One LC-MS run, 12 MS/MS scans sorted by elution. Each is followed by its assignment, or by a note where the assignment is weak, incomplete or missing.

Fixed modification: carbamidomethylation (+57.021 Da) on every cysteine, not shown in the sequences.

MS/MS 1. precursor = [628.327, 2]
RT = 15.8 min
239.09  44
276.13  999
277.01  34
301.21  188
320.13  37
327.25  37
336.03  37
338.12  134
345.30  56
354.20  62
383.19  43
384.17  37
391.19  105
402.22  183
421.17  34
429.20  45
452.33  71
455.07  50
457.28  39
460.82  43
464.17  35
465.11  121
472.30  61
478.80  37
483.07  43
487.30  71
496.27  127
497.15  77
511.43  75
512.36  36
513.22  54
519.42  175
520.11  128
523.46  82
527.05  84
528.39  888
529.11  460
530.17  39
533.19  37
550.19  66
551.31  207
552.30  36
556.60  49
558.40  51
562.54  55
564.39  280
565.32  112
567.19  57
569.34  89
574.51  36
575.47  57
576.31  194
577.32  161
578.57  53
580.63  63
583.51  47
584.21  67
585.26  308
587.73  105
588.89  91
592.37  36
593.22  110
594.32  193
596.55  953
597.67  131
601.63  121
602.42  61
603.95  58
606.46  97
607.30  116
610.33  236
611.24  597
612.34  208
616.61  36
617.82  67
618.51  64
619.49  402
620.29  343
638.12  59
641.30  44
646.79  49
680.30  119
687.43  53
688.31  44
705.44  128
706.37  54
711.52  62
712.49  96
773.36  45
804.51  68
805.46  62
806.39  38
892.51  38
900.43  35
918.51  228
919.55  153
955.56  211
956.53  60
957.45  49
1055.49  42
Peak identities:
b5 2+	276.13
y3	301.21
b3-H2O	320.13
b3	338.12
b4	452.33
y9 2+	528.39
b5	551.31
b5 13C	552.30
y5	576.31
precursor-H2O 2+	619.49
b6	680.30
y6-H2O	687.43
y6	705.44
y6 13C	706.37
y7	804.51
y8	918.51
y8 13C	919.55
b8	955.56
b8 13C	956.53
y9	1055.49
Sequences that fit:
1. TVHNVEM[Oxidation]KPGK, 99%
PTMs: oxidation on M7
Explained intensity: 34%
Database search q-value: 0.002
Measured neutral mass: 1254.639 Da
Peptide ends: one end was not made by the enzyme

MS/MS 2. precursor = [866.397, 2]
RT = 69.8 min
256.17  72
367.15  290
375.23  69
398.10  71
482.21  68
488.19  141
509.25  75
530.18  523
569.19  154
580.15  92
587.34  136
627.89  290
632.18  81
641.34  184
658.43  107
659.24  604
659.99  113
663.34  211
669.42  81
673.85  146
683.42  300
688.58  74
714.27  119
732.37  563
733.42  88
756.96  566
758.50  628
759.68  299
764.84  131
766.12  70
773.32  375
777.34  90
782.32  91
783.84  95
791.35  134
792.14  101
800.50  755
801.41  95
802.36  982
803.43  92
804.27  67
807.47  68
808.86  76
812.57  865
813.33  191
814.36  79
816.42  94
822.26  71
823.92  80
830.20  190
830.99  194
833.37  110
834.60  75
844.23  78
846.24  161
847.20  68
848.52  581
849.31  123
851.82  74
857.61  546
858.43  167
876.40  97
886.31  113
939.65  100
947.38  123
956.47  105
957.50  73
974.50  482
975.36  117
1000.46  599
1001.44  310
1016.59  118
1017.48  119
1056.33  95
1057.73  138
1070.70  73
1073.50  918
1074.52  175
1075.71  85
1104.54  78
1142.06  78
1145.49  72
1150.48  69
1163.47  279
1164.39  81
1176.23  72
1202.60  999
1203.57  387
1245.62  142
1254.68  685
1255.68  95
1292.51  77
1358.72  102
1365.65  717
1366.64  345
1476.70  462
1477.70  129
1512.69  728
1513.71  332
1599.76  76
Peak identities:
b3	256.17
y3	367.15
y4	530.18
b6	569.19
y5-H2O	641.34
y5	659.24
b7-H2O	714.27
b7	732.37
b7 13C	733.42
y6	758.50
y6 13C	759.68
precursor-H2O 2+	857.61
y7	886.31
b9-H2O	956.47
b9	974.50
b9 13C	975.36
y8	1000.46
y8 13C	1001.44
b10	1073.50
b10 13C	1074.52
y9-H2O	1145.49
y9	1163.47
y9 13C	1164.39
b11	1202.60
b11 13C	1203.57
y10	1292.51
b12	1365.65
b12 13C	1366.64
y12	1476.70
y12 13C	1477.70
b13	1512.69
b13 13C	1513.71
b14	1599.76
Sequences that fit:
1. LAAPSEYNQVEYFSN, 99%
PTMs: none
Explained intensity: 50%
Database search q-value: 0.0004
Measured neutral mass: 1730.779 Da
Peptide ends: one end was not made by the enzyme

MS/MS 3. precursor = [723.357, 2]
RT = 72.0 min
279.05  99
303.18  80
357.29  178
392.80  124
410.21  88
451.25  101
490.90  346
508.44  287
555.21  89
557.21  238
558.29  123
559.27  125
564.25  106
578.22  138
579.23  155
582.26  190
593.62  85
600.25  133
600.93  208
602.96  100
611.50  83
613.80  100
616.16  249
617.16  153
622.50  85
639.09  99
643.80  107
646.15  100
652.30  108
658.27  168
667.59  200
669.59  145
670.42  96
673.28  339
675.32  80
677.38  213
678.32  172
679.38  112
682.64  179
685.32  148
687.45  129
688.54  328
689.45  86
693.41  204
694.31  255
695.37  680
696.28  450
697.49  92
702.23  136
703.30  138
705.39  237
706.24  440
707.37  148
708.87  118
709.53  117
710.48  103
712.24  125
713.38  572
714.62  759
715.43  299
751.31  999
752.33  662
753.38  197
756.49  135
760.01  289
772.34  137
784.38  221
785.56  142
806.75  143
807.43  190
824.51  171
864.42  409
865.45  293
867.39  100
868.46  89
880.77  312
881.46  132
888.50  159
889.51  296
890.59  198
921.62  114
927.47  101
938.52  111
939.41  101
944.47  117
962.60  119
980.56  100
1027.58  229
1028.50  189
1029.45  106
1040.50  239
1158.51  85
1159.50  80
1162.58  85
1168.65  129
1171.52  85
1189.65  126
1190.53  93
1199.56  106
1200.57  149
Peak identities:
y3	451.25
b5-H2O	564.25
y5	579.23
b5	582.26
b6-H2O	677.38
y6	694.31
b6	695.37
precursor-H2O 2+	714.62
y7	751.31
y8	864.42
b8	867.39
b9	938.52
y9	1027.58
y9 13C	1028.50
b11	1158.51
y11	1199.56
Sequences that fit:
1. FVTAYLGDAGM[Dioxidation]LR, 90%
PTMs: dioxidation on M11
Explained intensity: 25%
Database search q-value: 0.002
Measured neutral mass: 1444.699 Da

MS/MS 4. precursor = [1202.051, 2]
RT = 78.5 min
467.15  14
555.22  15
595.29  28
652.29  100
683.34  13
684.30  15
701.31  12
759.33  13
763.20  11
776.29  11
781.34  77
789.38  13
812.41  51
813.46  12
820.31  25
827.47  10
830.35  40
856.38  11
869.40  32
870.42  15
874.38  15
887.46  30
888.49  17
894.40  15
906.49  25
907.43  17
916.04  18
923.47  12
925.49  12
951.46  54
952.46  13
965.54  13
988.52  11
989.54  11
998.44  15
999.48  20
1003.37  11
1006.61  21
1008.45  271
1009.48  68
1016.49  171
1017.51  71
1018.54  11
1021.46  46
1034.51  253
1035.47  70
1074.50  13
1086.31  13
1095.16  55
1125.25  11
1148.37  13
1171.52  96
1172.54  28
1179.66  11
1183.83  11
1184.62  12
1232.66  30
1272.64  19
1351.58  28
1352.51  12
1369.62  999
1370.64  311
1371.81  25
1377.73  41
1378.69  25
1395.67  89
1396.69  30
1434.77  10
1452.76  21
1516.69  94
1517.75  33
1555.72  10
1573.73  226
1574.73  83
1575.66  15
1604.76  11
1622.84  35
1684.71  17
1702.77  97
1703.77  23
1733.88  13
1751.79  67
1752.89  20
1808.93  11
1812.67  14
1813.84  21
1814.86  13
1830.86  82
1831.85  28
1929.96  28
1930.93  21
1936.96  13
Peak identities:
y5	595.29
y6	652.29
y7	781.34
b7-H2O	812.41
b7	830.35
b8-H2O	869.40
b8	887.46
b8 13C	888.49
y9	951.46
y9 13C	952.46
a9	1006.61
y10	1008.45
y10 13C	1009.48
b9-H2O	1016.49
b9	1034.51
b9 13C	1035.47
y20 2+	1095.16
y11	1171.52
y11 13C	1172.54
b11	1232.66
y13-H2O	1351.58
y13-H2O 13C	1352.51
y13	1369.62
y13 13C	1370.64
b12-H2O	1377.73
b12	1395.67
b12 13C	1396.69
b13	1452.76
y14	1516.69
y14 13C	1517.75
y15	1573.73
y15 13C	1574.73
b15	1622.84
y16	1702.77
y16 13C	1703.77
b16	1751.79
b16 13C	1752.89
y17-NH3	1813.84
y17-NH3 13C	1814.86
y17	1830.86
y17 13C	1831.85
y18	1929.96
y18 13C	1930.93
b19	1936.96
Sequences that fit:
1. TLCVVQEGFPTYGGLEGGAM[Dioxidation]ER, 85%
2. none of these, 15%
PTMs: dioxidation on M20
Explained intensity: 84%
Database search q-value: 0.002
Measured neutral mass: 2402.087 Da

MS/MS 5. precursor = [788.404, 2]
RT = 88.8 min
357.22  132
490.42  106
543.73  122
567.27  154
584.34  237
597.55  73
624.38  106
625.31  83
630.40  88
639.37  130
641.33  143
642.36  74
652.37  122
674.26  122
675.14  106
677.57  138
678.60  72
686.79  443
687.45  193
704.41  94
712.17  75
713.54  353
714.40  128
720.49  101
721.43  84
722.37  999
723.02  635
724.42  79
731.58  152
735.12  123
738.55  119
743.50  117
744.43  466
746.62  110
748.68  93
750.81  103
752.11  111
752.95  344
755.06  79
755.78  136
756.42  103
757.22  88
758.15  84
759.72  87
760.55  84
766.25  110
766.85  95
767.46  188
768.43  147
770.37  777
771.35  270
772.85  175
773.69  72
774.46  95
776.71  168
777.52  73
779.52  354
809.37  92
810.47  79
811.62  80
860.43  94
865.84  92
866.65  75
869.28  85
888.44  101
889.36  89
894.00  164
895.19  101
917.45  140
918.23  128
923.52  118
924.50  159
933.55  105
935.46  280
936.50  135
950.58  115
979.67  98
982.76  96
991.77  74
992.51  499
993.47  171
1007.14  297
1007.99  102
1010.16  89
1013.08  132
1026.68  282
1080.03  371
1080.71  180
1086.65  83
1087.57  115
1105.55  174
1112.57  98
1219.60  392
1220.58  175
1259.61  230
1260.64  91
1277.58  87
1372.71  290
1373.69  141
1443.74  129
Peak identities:
b4	357.22
b6-NH3	567.27
b6	584.34
b7-NH3	624.38
b7	641.33
b7 13C	642.36
y6	652.37
b8-H2O	720.49
y7	767.46
precursor-H2O 2+	779.52
b9	809.37
y9-H2O	917.45
b10	924.50
y9	935.46
y9 13C	936.50
y10	992.51
y11-H2O	1087.57
y11	1105.55
b12	1112.57
y12	1219.60
y12 13C	1220.58
b13	1259.61
b13 13C	1260.64
b14	1372.71
b14 13C	1373.69
b15	1443.74
Sequences that fit:
1. SGVINLGPADSTFLAN, 99%
PTMs: none
Explained intensity: 28%
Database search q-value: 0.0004
Measured neutral mass: 1574.793 Da
Peptide ends: one end was not made by the enzyme

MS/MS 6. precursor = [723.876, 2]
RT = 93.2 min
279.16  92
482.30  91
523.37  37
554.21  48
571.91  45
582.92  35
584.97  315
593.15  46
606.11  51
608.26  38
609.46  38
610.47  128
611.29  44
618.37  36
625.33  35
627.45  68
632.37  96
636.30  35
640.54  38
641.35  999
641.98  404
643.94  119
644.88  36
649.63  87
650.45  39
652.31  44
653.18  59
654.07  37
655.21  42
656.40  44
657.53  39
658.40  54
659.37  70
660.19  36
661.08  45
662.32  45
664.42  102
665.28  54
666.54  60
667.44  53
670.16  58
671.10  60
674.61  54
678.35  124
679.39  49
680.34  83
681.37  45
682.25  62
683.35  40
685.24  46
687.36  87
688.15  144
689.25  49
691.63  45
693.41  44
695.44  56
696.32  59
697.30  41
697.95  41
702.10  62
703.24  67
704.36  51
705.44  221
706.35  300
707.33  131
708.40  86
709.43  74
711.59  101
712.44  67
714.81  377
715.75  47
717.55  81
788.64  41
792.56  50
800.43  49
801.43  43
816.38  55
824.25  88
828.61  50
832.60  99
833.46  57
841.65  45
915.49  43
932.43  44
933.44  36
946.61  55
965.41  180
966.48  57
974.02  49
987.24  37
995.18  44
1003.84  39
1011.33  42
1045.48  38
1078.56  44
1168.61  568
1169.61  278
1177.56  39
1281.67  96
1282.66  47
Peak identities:
y2	279.16
b5	482.30
precursor-H2O 2+	714.81
y8	965.41
y8 13C	966.48
y9	1078.56
b11	1168.61
b11 13C	1169.61
y10	1177.56
b12	1281.67
b12 13C	1282.66
Sequences that fit:
1. AVVVIDENDNVIF, 65%
2. none of these, 35%
Measured neutral mass: 1445.737 Da

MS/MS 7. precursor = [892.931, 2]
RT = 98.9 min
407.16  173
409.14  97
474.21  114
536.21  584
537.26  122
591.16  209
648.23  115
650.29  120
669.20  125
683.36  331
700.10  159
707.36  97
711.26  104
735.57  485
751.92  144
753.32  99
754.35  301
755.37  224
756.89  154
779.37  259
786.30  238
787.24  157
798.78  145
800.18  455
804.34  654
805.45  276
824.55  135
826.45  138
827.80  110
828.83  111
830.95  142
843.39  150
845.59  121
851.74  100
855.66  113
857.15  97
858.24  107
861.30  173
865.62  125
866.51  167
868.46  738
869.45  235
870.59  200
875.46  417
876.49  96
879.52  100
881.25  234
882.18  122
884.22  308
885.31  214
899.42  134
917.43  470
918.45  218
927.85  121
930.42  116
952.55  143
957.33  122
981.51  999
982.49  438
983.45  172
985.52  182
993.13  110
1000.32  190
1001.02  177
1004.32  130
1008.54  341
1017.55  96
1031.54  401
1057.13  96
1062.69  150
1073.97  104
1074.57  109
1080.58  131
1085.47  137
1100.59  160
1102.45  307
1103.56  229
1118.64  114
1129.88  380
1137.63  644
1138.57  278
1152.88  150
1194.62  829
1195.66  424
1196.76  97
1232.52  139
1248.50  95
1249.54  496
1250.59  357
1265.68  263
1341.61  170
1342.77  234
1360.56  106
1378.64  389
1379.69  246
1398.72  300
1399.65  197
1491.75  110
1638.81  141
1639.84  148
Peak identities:
y3	407.16
y4	536.21
y4 13C	537.26
b6	591.16
b7	648.23
y5	683.36
y13 2+	700.10
y14 2+	735.57
y6	754.35
b9-H2O	786.30
b9-H2O 13C	787.24
y15 2+	800.18
b9	804.34
b9 13C	805.45
y7	868.46
y7 13C	869.45
precursor-H2O 2+	884.22
b10-H2O	899.42
b10	917.43
b10 13C	918.45
y8	981.51
y8 13C	982.49
b11	1031.54
a12	1074.57
y9	1080.58
b12-NH3	1085.47
b12	1102.45
b12 13C	1103.56
y10	1137.63
y10 13C	1138.57
y11	1194.62
y11 13C	1195.66
b13-NH3	1232.52
b13	1249.54
b13 13C	1250.59
y12	1341.61
b14-H2O	1360.56
b14	1378.64
b14 13C	1379.69
y13	1398.72
y13 13C	1399.65
b15	1491.75
b16	1638.81
b16 13C	1639.84
Sequences that fit:
1. DAEAGFGGVLNAFELM[Oxidation]K, 99%
PTMs: oxidation on M16
Explained intensity: 62%
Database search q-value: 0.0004
Measured neutral mass: 1783.847 Da
Peptide ends: one end was not made by the enzyme

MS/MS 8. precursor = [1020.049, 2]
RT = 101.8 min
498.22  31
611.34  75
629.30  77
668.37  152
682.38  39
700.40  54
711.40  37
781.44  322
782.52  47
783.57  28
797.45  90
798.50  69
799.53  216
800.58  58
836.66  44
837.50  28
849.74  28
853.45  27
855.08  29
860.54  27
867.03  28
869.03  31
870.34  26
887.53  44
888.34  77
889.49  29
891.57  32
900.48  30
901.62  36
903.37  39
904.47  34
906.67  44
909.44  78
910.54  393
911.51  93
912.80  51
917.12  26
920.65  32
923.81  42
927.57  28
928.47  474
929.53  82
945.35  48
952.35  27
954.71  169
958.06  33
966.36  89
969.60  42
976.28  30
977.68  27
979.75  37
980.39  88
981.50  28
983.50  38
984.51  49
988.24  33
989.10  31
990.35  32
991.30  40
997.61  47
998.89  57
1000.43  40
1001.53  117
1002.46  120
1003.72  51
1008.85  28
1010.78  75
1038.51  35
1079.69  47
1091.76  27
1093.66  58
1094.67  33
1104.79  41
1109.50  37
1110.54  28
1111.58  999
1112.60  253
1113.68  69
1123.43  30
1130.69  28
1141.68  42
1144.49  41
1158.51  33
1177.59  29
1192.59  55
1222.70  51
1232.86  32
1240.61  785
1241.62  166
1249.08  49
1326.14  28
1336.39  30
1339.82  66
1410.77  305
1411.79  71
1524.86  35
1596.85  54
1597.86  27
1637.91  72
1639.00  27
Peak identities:
b6-H2O	611.34
b6	629.30
b7-H2O	682.38
b7	700.40
y7	711.40
b8-H2O	781.44
b8-H2O 13C	782.52
y8	798.50
b8	799.53
b8 13C	800.58
a9	900.48
b9-H2O	910.54
b9-H2O 13C	911.51
b9	928.47
b9 13C	929.53
y11-H2O	1093.66
y11-H2O 13C	1094.67
y11	1111.58
y11 13C	1112.60
y12-H2O	1222.70
y12	1240.61
b12	1241.62
y14	1410.77
y14 13C	1411.79
b15	1524.86
y16	1596.85
y16 13C	1597.86
b16	1637.91
b16 13C	1639.00
Sequences that fit:
1. TDLISVAVEPTDSPVIAQAL, 90%
PTMs: none
Explained intensity: 60%
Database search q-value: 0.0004
Measured neutral mass: 2038.083 Da
Peptide ends: one end was not made by the enzyme

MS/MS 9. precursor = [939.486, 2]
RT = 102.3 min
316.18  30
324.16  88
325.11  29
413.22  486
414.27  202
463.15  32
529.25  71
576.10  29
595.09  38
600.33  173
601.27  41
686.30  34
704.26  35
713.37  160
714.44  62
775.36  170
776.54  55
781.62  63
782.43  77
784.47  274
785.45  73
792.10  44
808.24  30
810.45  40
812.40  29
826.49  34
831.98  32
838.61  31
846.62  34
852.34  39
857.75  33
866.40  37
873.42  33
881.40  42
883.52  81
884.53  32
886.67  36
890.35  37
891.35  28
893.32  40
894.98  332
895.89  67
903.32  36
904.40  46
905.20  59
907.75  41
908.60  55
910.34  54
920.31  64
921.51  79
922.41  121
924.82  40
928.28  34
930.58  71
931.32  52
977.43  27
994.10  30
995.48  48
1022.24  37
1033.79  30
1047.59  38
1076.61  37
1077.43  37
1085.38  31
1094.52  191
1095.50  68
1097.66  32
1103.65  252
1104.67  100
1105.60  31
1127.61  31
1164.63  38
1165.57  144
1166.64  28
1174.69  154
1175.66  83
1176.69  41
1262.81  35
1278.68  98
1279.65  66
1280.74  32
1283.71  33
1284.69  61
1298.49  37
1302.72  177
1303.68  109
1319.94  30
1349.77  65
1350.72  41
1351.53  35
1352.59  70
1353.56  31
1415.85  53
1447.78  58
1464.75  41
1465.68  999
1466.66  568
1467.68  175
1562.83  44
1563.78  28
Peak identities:
b3	316.18
y4	414.27
b4	463.15
y5	529.25
y6	600.33
y6 13C	601.27
b6-H2O	686.30
b6	704.26
y7	713.37
y7 13C	714.44
b7	775.36
b7 13C	776.54
y8	784.47
y8 13C	785.45
y9	883.52
y9 13C	884.53
b8-NH3	921.51
b9-H2O	977.43
b9	995.48
b10-H2O	1076.61
b10	1094.52
b10 13C	1095.50
y11	1103.65
y11 13C	1104.67
b11	1165.57
b11 13C	1166.64
y12	1174.69
y12 13C	1175.66
b12	1278.68
b12 13C	1279.65
y13-H2O	1284.69
y13	1302.72
y13 13C	1303.68
b13	1349.77
b13 13C	1350.72
y14	1415.85
b14-NH3	1447.78
b14	1464.75
y15	1562.83
y15 13C	1563.78
Sequences that fit:
1. N[Deamidated]AEFLQAYGVAIADGPLK, 98%
PTMs: deamidation on N1
Explained intensity: 42%
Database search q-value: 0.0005
Measured neutral mass: 1876.957 Da

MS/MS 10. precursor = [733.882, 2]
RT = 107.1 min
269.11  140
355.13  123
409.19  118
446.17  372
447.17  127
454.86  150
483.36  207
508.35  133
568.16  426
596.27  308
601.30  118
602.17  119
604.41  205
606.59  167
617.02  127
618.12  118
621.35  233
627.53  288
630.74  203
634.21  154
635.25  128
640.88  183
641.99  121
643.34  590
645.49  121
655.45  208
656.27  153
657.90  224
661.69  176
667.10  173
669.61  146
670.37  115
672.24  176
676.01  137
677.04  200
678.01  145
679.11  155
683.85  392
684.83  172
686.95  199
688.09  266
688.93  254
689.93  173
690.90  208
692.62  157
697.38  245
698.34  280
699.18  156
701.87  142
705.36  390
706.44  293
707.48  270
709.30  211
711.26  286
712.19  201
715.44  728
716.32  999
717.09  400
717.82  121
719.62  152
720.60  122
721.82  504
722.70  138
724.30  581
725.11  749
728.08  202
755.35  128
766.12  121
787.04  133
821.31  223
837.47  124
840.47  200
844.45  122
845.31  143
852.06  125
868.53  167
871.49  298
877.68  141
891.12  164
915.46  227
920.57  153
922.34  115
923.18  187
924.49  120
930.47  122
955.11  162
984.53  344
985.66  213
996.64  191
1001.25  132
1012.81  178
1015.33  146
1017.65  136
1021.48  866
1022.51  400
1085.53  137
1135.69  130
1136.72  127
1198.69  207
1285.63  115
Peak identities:
y2	269.11
b4	446.17
b4 13C	447.17
y4	483.36
y5	596.27
y6	709.30
precursor-H2O 2+	725.11
b9	871.49
y9	924.49
b10	984.53
b10 13C	985.66
y10	1021.48
y10 13C	1022.51
b11	1085.53
y11	1135.69
b12	1198.69
b13	1285.63
Sequences that fit:
1. SMLNPGSALLTLSY, 99%
PTMs: none
Explained intensity: 22%
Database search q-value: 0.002
Measured neutral mass: 1465.749 Da
Peptide ends: one end was not made by the enzyme

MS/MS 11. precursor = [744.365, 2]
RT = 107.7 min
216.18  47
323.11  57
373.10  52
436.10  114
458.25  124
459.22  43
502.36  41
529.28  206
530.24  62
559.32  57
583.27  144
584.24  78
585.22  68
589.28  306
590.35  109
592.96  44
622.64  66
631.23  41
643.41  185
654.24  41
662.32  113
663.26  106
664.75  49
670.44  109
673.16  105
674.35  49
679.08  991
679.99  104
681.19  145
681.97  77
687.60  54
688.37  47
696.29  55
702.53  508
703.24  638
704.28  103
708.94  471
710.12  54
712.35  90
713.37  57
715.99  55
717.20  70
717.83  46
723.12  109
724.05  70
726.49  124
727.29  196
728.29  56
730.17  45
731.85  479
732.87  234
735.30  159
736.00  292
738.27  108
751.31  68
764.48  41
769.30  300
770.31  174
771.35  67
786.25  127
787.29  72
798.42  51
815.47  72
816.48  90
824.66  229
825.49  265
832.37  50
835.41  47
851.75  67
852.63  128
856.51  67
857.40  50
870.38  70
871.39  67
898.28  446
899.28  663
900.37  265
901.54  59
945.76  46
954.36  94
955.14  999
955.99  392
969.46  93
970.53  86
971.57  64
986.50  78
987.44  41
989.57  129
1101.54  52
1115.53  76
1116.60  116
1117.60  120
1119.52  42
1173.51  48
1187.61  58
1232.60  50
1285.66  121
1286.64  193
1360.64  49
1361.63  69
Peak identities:
b4	373.10
y5	502.36
y6	589.28
y6 13C	590.35
b7	673.16
b7 13C	674.35
y7	702.53
precursor-H2O 2+	735.30
b8-NH3	769.30
b8-NH3 13C	770.31
b8	786.25
b8 13C	787.29
y8	815.47
b9	899.28
b9 13C	900.37
b10-NH3	969.46
b10	986.50
b10 13C	987.44
b11	1101.54
y11	1115.53
b13	1285.66
Sequences that fit:
1. GDEAGDQLLSDALAL, 99%
PTMs: none
Explained intensity: 24%
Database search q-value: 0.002
Measured neutral mass: 1486.715 Da
Peptide ends: one end was not made by the enzyme

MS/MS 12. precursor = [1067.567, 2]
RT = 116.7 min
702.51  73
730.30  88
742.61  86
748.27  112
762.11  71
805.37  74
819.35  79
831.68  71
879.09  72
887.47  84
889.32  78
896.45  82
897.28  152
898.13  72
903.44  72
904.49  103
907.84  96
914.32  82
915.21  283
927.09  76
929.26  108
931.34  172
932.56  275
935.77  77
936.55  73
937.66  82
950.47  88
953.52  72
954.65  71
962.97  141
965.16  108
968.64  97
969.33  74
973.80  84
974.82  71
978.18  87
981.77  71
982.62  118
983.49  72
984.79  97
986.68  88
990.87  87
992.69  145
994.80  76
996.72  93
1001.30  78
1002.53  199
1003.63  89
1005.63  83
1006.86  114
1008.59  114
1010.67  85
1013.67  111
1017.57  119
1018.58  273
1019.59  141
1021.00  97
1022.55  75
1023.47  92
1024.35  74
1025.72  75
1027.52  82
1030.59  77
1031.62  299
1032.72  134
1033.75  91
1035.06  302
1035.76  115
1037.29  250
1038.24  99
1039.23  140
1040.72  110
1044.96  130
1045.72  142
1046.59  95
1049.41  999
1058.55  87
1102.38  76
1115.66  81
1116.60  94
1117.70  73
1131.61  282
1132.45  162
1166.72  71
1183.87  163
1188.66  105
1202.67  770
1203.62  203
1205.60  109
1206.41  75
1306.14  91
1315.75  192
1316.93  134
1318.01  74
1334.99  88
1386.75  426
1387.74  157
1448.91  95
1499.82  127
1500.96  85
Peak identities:
b7-H2O	730.30
b7	748.27
b8	819.35
y8-NH3	887.47
y8	904.49
b9	932.56
y18 2+	982.62
y9	1018.58
y9 13C	1019.59
precursor-H2O 2+	1058.55
b11	1116.60
b11 13C	1117.70
y10	1131.61
y10 13C	1132.45
y11	1202.67
y11 13C	1203.62
y12	1315.75
y12 13C	1316.93
y13	1386.75
y13 13C	1387.74
y14	1499.82
y14 13C	1500.96
Sequences that fit:
1. VAEN[Deamidated]GYIAIALNDTTEVVIK, 90%
PTMs: deamidation on N4
Explained intensity: 31%
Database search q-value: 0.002
Measured neutral mass: 2133.119 Da

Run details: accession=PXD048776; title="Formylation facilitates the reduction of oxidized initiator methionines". Species sampled: Escherichia coli. Sample details: method: C18 nanoLC, Orbitrap Fusion Lumos, positive mode, DDA CID. Proteins were cut into peptides with trypsin. Which fragmentation method? CID. The fragment scans are low resolution (about ±0.5 m/z).